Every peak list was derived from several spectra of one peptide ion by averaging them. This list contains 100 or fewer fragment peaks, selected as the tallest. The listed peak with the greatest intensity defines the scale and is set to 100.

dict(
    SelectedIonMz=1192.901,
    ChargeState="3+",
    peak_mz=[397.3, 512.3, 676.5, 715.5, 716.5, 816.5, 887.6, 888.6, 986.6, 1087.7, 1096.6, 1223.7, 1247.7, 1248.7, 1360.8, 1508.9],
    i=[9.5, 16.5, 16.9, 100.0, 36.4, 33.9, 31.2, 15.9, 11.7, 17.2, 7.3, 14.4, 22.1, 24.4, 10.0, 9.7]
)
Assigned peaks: y6 715.5 | y7 816.5 | y8 887.6 | y9 986.6 | y10 1087.7 | y11 1247.7 | y12 1360.8 | b7 676.5 | b13 1223.7 | y6 13C 716.5 | y8 13C 888.6
Top candidate: HTAPGVLSM(ox)ANAGPNTN(deam)GSQFFIC(cam)TVATPWLDGK - 0.60 / HTAPGVLSM(ox)ANAGPN(deam)TNGSQFFIC(cam)TVATPWLDGK - 0.10 / HTAPGVLSM(ox)AN(deam)AGPNTNGSQFFIC(cam)TVATPWLDGK - 0.10 / HTAPGVLSM(ox)ANAGPNTNGSQ(deam)FFIC(cam)TVATPWLDGK - 0.10
The doubt is over which residue is modified.

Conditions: Derived from Zea mays. Ions fragmented via HCD. Fragment m/z values are accurate only to about 0.5.